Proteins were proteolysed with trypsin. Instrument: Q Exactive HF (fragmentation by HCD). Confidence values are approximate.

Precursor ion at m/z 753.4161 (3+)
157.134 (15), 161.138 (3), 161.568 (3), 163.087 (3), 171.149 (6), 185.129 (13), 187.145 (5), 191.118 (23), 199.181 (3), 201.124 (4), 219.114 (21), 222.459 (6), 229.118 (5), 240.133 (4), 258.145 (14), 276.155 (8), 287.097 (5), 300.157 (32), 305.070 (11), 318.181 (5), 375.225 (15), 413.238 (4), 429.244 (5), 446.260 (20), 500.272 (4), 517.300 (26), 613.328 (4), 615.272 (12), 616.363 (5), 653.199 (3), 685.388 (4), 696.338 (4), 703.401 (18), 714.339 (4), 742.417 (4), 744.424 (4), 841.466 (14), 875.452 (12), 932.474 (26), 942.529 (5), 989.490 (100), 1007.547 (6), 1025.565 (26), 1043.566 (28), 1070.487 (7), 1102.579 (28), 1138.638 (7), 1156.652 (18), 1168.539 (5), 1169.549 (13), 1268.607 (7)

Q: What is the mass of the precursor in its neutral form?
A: M = (m/z − 1.00728) × 3 = 2257.226 Da.

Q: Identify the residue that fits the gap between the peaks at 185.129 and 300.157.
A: The gap is 115.028, which matches aspartate (D), residue mass 115.027.

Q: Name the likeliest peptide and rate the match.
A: LADLSGKGVTTIIGGGDSVAAVEK
Chance of being right: 99%

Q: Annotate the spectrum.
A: a2 (157.134), b2 (185.129), int(LS) (201.124), int(DL) (229.118), y2-18 (258.145), y2 (276.155), int(GGGD) (287.097), b3 (300.157), y3 (375.225), b4 (413.238), y4 (446.260), b5 (500.272), y5 (517.300), y6 (616.363), b7 (685.388), y7 (703.401), b8 (742.417), b9 (841.466), y9 (875.452), y10 (932.474), b10 (942.529), y11 (989.490), b11-18 (1025.565), b11 (1043.566), y12 (1102.579), b12-18 (1138.638), b12 (1156.652)